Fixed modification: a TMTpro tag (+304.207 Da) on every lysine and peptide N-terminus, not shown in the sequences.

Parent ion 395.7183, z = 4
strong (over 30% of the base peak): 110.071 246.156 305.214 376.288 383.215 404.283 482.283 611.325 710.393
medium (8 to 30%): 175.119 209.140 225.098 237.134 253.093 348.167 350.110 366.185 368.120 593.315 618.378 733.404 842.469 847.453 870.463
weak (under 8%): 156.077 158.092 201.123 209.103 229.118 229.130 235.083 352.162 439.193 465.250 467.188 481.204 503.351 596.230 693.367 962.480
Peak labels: 110.071 -> H immonium, 158.092 -> y1-NH3, 175.119 -> y1, 201.123 -> internal-VE-CO, 209.103 -> internal-HA, 209.140 -> internal-HV-CO, 225.098 -> internal-DH-CO, 229.118 -> internal-VE, 229.130 -> y2-NH3, 237.134 -> internal-HV, 246.156 -> y2, 253.093 -> internal-DH, 305.214 -> intact tag, 352.162 -> internal-DHV, 366.185 -> y3-NH3, 368.120 -> internal-DDH, 376.288 -> a1, 383.215 -> y3, 404.283 -> b1, 467.188 -> internal-VDDH, 481.204 -> internal-DHVE, 482.283 -> y4, 503.351 -> b2, 593.315 -> y5-H2O, 611.325 -> y5, 618.378 -> b3, 693.367 -> y6-NH3, 710.393 -> y6, 733.404 -> b4, 842.469 -> a5, 847.453 -> y7, 870.463 -> b5, 962.480 -> y8
Candidate: VVDDHVEVHAR
Probability: 99%
Lower-ranked matches: -
Theoretical neutral mass: 1578.8439 Da; Error: +0.1 ppm; Explained intensity: 94%; Protein: Heat shock protein beta-6 (Hspb6, Q5EBG6); Observed mass: 1578.844 Da

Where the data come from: Sample origin: Mus musculus. Conditions of this sample: strain: C57BL/6J; genotype: wild type; mixed in run: ages 6, 15, 24 and 30 months. Peptides were generated by digestion with trypsin. Instrument: Orbitrap Fusion Lumos.